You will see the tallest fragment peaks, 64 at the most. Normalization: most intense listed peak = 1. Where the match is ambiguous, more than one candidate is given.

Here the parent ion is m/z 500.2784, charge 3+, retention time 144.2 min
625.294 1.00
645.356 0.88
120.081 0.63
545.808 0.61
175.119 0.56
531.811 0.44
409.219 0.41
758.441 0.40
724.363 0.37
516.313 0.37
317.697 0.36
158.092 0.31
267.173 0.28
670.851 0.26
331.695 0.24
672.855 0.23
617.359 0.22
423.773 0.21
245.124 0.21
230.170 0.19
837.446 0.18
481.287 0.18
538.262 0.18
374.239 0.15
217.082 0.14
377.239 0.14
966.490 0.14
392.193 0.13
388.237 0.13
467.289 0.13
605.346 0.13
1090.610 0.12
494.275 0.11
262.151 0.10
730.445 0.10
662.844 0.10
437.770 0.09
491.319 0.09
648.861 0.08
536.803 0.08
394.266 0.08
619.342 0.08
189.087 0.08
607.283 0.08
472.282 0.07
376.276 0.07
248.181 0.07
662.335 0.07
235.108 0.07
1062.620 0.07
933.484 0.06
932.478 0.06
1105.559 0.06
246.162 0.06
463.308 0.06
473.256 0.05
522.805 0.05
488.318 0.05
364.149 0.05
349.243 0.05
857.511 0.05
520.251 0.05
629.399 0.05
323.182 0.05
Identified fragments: 175.119: y1 +R, 262.151: y2 +S, 409.219: y3 +F, 538.262: y4 +E, 625.294: y5 +S, 724.363: y6 +V, 837.446: y7 +L, 966.490: y8 +E, 377.239: b1 +[+229.1629]-F, 267.173: b2(2+) +R, 331.695: b3(2+) +E, 388.237: b4(2+) +L, 437.770: b5(2+) +V, 481.287: b6(2+) +S, 1090.610: b7 +E, 545.808: b7(2+), 619.342: b8(2+) +F, 158.092: y1-NH3, 245.124: y2-NH3, 392.193: y3-NH3, 520.251: y4-H2O, 607.283: y5-H2O, 1105.559: y9-NH3, 516.313: b2-NH3, 645.356: b3-NH3, 323.182: b3-NH3(2+), 758.441: b4-NH3, 857.511: b5-NH3, 472.282: b6-H2O(2+), 536.803: b7-H2O(2+), 349.243: a1, 1062.620: a7, 494.275: precursor-H2O(3+), 189.087: SE-CO internal, 217.082: SE internal, 235.108: FS internal, 364.149: SEF internal, 120.081: Imm-F, 230.170: whole tag
First choice: [+229.1629]-FRELVSEFSR
Confidence in the match: firm
PTMs: a TMT 6/10/11-plex tag on the N-terminus
Molecular formula: C65[13C]4H108N17[15N]O19
Monoisotopic mass: 1497.8143 Da
Matched intensity: 73%
Cleavages seen: 9 of 9
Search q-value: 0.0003
Protein's organism: Homo sapiens
Neutral mass: 1497.813 Da

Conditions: Organism(s): Homo sapiens. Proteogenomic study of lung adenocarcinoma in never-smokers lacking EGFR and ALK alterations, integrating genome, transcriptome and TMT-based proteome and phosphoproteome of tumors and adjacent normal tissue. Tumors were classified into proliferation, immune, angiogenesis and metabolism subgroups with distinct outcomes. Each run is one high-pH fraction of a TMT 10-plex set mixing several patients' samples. Experimental condition: material: lung tissue; clinical group: never-smoker lung adenocarcinoma without EGFR or ALK alteration; extract: tryptic peptides, high-pH reversed-phase fraction, global proteome; fraction: 10. Proteins were cut into peptides with trypsin. Spectra were recorded on Q Exactive using HCD fragmentation.